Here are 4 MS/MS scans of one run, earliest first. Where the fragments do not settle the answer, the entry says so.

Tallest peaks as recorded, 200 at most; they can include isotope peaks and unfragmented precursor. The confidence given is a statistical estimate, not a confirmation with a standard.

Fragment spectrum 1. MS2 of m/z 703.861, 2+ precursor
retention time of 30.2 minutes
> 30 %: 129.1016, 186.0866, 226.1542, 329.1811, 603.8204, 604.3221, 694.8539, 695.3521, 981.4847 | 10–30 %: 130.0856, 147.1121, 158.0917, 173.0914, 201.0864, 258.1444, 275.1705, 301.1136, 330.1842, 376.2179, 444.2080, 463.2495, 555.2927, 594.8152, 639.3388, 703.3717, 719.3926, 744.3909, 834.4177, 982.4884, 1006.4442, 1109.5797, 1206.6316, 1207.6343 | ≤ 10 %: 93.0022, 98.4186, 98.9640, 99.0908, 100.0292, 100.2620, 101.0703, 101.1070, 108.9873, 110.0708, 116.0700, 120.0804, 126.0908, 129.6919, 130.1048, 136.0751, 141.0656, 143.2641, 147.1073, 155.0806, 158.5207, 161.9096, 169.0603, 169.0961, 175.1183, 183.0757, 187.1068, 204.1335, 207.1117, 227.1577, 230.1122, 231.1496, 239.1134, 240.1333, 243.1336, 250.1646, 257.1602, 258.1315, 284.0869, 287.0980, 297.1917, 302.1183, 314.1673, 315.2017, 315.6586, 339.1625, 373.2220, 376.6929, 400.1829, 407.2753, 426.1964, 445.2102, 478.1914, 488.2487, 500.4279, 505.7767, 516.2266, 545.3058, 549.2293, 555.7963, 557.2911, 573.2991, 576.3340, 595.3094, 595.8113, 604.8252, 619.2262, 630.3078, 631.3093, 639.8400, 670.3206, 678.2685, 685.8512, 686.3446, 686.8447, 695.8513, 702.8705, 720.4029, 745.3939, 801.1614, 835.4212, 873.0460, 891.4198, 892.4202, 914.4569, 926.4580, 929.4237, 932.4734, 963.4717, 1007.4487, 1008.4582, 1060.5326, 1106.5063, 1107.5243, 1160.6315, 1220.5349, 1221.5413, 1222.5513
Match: EAPKFDE[+14.0157]LSTQK
Est. probability: 90%
Molecular formula: C62H99N15O22
Matched intensity: 64%
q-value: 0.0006
Precursor neutral mass: 1405.707 Da
Ions assigned: immonium Q at 101.07, immonium K at 101.11, immonium F at 120.08, y1-18 at 129.10, y1-17 at 130.09, y1-18 M+1 at 130.10, y1 at 147.11, int. AP at 169.10, a2 at 173.09, b2-18 at 183.08, b2 at 201.09, int. PK at 226.15, int. PK M+1 at 227.16, int. TQ at 230.11, y2-18 at 257.16, y2-17 at 258.14, y2 at 275.17, int. APK at 297.19, int. PKF at 373.22, y3 at 376.22, y4 at 463.25, int. PKFD at 488.25, a5 at 545.31, y9^2 at 555.29, y9^2 M+1 at 555.80, b5 at 573.30, y5 at 576.33, y10-18^2 at 594.82, y10-17^2 at 595.31, y10-17^2 M+1 at 595.81, y10^2 at 603.82, y10^2 M+1 at 604.32, y10^2 M+2 at 604.83, int. PKFDE[+14.0157] at 631.31, y11^2 at 639.34, y11^2 M+1 at 639.84, b6-18 at 670.32, p-18^2 at 694.85, p-18^2 M+1 at 695.35, p-18^2 M+2 at 695.85, y6 at 719.39, int. PKFDE[+14.0157]L at 744.39, int. PKFDE[+14.0157]L M+1 at 745.39, y7 at 834.42, y7 M+1 at 835.42, b8-18 at 926.46, y8-18 at 963.47, y8 at 981.48, y8 M+1 at 982.49, y9 at 1109.58, y10 at 1206.63, y10 M+1 at 1207.63

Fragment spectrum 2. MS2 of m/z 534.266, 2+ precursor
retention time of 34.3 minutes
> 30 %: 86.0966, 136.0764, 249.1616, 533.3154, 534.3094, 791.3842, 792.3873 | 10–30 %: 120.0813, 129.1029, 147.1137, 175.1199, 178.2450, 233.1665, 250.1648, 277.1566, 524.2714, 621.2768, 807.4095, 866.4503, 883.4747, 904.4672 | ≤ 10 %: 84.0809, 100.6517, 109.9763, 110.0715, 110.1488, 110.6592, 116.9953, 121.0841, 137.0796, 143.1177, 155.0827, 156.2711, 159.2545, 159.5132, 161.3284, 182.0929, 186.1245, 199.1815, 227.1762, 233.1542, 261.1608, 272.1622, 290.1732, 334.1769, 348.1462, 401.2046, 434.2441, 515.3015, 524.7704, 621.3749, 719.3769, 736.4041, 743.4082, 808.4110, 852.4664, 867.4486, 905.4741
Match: YLGLSDEE[+14.0157]K
Est. probability: 90%
Molecular formula: C47H74N10O18
Matched intensity: 55%
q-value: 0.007
Precursor neutral mass: 1066.517 Da
Ions assigned: immonium K-17 at 84.08, immonium L/I at 86.10, y1-18 at 129.10, immonium Y at 136.08, immonium Y M+1 at 137.08, y1 at 147.11, a2 at 249.16, a2 M+1 at 250.16, y2-18 at 272.16, b2 at 277.16, y2 at 290.17, b3 at 334.18, y3-18 at 401.20, y5 at 621.28, y7 at 791.38, y7 M+1 at 792.39, y8 at 904.47, y8 M+1 at 905.47

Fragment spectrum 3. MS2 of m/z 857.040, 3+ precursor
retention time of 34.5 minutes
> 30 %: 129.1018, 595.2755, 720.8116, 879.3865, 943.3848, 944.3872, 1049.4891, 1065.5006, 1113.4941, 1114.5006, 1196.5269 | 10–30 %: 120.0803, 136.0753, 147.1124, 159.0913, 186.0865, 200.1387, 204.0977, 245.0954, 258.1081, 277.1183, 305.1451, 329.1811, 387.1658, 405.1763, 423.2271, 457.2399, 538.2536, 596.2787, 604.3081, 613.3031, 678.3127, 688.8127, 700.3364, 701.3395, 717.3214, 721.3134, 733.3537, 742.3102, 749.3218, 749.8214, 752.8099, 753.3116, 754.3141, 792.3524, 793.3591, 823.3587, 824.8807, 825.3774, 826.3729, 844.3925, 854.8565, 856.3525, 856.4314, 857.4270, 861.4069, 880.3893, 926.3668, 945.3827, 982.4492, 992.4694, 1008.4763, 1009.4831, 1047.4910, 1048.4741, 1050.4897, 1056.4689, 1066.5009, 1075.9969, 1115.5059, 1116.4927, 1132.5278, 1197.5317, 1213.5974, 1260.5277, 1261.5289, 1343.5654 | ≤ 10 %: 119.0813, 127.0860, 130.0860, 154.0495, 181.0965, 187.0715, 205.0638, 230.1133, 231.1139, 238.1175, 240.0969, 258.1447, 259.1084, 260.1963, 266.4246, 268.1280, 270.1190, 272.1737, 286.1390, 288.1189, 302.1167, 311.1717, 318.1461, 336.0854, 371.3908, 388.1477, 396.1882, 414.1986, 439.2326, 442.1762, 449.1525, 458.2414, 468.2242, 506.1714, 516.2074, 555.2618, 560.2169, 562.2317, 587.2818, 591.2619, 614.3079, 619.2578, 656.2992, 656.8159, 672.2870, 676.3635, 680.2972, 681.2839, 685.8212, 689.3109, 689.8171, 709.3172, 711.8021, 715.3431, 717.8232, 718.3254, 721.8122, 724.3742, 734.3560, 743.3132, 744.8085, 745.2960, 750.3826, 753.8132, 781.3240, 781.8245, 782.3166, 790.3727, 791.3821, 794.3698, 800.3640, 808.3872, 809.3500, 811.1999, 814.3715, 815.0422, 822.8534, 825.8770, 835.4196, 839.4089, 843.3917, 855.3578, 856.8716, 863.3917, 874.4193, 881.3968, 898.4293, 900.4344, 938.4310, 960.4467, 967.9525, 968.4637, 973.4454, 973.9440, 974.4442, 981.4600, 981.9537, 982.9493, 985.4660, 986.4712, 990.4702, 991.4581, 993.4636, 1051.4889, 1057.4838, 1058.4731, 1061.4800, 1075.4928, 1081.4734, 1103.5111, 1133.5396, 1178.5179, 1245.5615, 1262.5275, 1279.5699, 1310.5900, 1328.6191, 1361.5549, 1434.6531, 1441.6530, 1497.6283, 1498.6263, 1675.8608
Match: AKEQFEQFGPMMGLS[+79.9663]NMGDMIK
Est. probability: 80%
Precursor neutral mass: 2568.098 Da
Ions assigned: immonium F at 120.08, y1-18 at 129.10, y1-17 at 130.09, y1 at 147.11, b2 at 200.14, y2 at 260.20, b3-18 at 311.17, b3 at 329.18, int. EQF-18 at 387.17, int. EQF at 405.18, b4-18 at 439.23, b4 at 457.24, b4 M+1 at 458.24, b5-17 at 587.28, b5 at 604.31, b6-18 at 715.34, b6 at 733.35, b6 M+1 at 734.36, y13^2 at 752.81, y13^2 M+1 at 753.31, y13^2 M+2 at 753.81, y13^2 M+3 at 754.31, y14^2 at 781.32, y14^2 M+1 at 781.82, b7-18 at 843.39, b7-17 at 844.39, y15^2 at 854.86, y15^2 M+1 at 855.36, b7 at 861.41, b8-18 at 990.47, b8-17 at 991.46, b8 at 1008.48, b8 M+1 at 1009.48, b9-18 at 1047.49, b9-17 at 1048.47, b9 at 1065.50, b9 M+1 at 1066.50

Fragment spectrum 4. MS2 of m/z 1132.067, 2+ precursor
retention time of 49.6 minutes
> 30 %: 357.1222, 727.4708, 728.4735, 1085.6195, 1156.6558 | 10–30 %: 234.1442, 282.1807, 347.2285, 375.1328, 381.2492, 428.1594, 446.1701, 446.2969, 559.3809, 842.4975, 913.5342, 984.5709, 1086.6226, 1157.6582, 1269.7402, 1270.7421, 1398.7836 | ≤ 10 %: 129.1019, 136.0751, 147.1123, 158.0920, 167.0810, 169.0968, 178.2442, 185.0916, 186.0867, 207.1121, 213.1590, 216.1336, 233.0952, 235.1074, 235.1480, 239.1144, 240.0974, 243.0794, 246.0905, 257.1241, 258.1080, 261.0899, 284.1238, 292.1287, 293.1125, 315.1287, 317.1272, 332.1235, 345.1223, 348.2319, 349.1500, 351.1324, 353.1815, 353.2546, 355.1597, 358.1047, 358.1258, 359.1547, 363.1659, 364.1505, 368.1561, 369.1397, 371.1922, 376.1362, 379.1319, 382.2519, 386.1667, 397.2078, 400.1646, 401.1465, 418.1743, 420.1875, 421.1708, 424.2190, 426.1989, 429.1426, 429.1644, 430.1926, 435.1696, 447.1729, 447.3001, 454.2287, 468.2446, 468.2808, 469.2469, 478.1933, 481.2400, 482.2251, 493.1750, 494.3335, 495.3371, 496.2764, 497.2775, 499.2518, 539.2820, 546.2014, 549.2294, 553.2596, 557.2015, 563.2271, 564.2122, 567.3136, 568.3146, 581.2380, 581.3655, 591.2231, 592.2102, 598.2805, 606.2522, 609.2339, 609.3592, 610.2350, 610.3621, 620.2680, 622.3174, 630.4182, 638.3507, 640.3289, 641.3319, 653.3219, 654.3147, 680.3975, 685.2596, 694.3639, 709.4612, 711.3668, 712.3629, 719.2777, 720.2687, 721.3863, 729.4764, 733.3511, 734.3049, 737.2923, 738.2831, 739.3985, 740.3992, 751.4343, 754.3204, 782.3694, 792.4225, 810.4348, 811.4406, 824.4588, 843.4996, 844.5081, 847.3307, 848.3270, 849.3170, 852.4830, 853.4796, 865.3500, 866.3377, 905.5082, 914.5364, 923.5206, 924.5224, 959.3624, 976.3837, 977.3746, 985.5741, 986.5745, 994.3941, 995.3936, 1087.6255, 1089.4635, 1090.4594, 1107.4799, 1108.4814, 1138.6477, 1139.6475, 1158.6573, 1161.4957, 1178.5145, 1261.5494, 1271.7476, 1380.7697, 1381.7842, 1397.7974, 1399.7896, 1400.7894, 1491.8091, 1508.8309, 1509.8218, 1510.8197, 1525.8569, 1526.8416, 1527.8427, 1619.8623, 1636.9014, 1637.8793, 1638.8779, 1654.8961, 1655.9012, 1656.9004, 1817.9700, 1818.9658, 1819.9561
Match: EMNAYQQQ[+0.9840]LATAADPALVISK
Est. probability: 90%
Alternative assignments: EMNAYQQ[+0.9840]QLATAADPALVISK (5%)
The doubt is over which residue is modified.
Molecular formula: C98H159N25O34S
Matched intensity: 77%
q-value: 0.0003
Precursor neutral mass: 2262.119 Da
Ions assigned (best match): y1-18 at 129.10, immonium Y at 136.08, y1 at 147.11, int. NA-28 at 158.09, int. PA at 169.10, int. NA at 186.09, int. AY-28 at 207.11, int. LV at 213.16, y2-18 at 216.13, a2 at 233.10, y2 at 234.14, int. AY at 235.11, y2 M+1 at 235.15, b2-18 at 243.08, int. MN at 246.09, int. QQ at 257.12, int. QQ[+0.9840] at 258.11, b2 at 261.09, int. PAL at 282.18, int. ADP at 284.12, int. YQ at 292.13, int. MNA at 317.13, y3 at 347.23, y3 M+1 at 348.23, int. NAY at 349.15, int. AADP at 355.16, b3-18 at 357.12, b3-17 at 358.10, b3-18 M+1 at 358.13, int. TAAD at 359.15, int. AYQ at 363.17, int. QQ[+0.9840]L at 371.19, b3 at 375.13, b3 M+1 at 376.14, int. PALV at 381.25, int. PALV M+1 at 382.25, int. QQQ[+0.9840] at 386.17, int. DPAL at 397.21, a4 at 418.17, int. YQQ at 420.19, b4-18 at 428.16, b4-17 at 429.14, b4-18 M+1 at 429.16, b4 at 446.17, y4 at 446.30, b4 M+1 at 447.17, y4 M+1 at 447.30, int. PALVI at 494.33, int. PALVI M+1 at 495.34, int. QQQ[+0.9840]L at 499.25, int. YQQQ[+0.9840] at 549.23, y5 at 559.38, a5 at 581.24, int. PALVIS at 581.37, b5-18 at 591.22, b5-17 at 592.21, b5 at 609.23, b5 M+1 at 610.24, y6 at 630.42, y7-18 at 709.46, b6-18 at 719.28, b6-17 at 720.27, y7 at 727.47, y7 M+1 at 728.47, y7 M+2 at 729.48, b6 at 737.29, y8 at 842.50, y8 M+1 at 843.50, y8 M+2 at 844.51, b7-17 at 848.33, b7 at 865.35, y9 at 913.53, y9 M+1 at 914.54, b8-18 at 976.38, b8-17 at 977.37, y10 at 984.57, y10 M+1 at 985.57, y10 M+2 at 986.57, b8 at 994.39, b8 M+1 at 995.39, y11 at 1085.62, y11 M+1 at 1086.62, y11 M+2 at 1087.63, b9-18 at 1089.46, b9-18 M+1 at 1090.46, b9 at 1107.48, b9 M+1 at 1108.48, y12-18 at 1138.65, y12-18 M+1 at 1139.65, y12 at 1156.66, y12 M+1 at 1157.66, y12 M+2 at 1158.66, b10-17 at 1161.50, b10 at 1178.51, b11-18 at 1261.55, y13 at 1269.74, y13 M+1 at 1270.74, y13 M+2 at 1271.75, y14-18 at 1380.77, y14-18 M+1 at 1381.78, y14 at 1398.78, y14 M+1 at 1399.79, y14 M+2 at 1400.79, y15-18 at 1508.83, y15-17 at 1509.82, y15-17 M+1 at 1510.82, y15 at 1526.84, y15 M+1 at 1527.84, y16-18 at 1636.90, y16-17 at 1637.88, y16-17 M+1 at 1638.88, y16 at 1654.90, y16 M+1 at 1655.90, y16 M+2 at 1656.90, y17 at 1817.97, y17 M+1 at 1818.97, y17 M+2 at 1819.96

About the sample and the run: Material from Prevotella intermedia ATCC 25611 = DSM 20706 was analysed. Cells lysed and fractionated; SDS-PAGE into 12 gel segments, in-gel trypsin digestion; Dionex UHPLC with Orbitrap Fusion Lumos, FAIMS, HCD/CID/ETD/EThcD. The sample: strain: ATCC 25611. Proteins were proteolysed with trypsin. Recorded on Orbitrap Fusion Lumos.